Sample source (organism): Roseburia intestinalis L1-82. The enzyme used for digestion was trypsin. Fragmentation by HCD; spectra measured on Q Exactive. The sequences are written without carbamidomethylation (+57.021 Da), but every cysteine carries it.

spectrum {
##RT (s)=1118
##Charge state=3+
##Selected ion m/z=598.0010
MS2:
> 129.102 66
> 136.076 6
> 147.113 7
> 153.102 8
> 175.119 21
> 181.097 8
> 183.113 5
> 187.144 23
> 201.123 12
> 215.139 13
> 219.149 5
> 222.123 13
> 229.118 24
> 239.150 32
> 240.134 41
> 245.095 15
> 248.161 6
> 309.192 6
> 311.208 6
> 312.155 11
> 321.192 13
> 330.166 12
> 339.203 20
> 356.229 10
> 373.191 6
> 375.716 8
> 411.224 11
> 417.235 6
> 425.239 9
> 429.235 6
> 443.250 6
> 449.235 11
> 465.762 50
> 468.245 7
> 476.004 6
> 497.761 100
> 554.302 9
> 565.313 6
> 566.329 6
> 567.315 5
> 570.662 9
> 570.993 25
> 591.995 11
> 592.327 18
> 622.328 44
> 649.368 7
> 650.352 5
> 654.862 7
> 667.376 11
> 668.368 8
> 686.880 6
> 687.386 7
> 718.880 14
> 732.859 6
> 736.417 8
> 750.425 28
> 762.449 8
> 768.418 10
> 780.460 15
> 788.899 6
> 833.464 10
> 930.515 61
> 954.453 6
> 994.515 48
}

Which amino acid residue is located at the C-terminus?
R (arginine).

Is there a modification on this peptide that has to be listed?
Yes, specifically oxidation on M9.

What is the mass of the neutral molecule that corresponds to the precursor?
Computed: 1790.981 Da. Method: (m/z − 1.00728) × 3.

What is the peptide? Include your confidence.
QKVEVTIPM[+15.9949]KGNYIR, confident, 99%

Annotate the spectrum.
497.761,y8++
930.515,y8-CH4SO
465.762,y8-CH4SO++
994.515,y8
622.328,y5
240.134,b2-NH3
239.150,b2-H2O
750.425,y6
229.118,int(VE)
187.144,int(TI-CO)
175.119,y1
339.203,b3-NH3
592.327,prec-NH3+++
780.460,b7-H2O
245.095,int(PM[+15.9949])
718.880,y12++
215.139,int(TI)
201.123,int(VT)
330.166,int(EVT)
667.376,b6-H2O
312.155,int(EVT-H2O)
591.995,prec-H2O+++
449.235,y7++
356.229,b3
833.464,y7-CH4SO
768.418,y13++
554.302,y9++
375.716,y6++
668.368,b6-NH3
736.417,y13-CH4SO++
468.245,b4-NH3
687.386,y12-CH4SO++ 13C
417.235,y7-CH4SO++
686.880,y12-CH4SO++
373.191,int(PM[+15.9949]K)
566.329,b5-H2O
429.235,int(VEVT)
136.076,immonium Y
565.313,y4
443.250,int(EVTI)
183.113,int(VT-H2O)
567.315,b5-NH3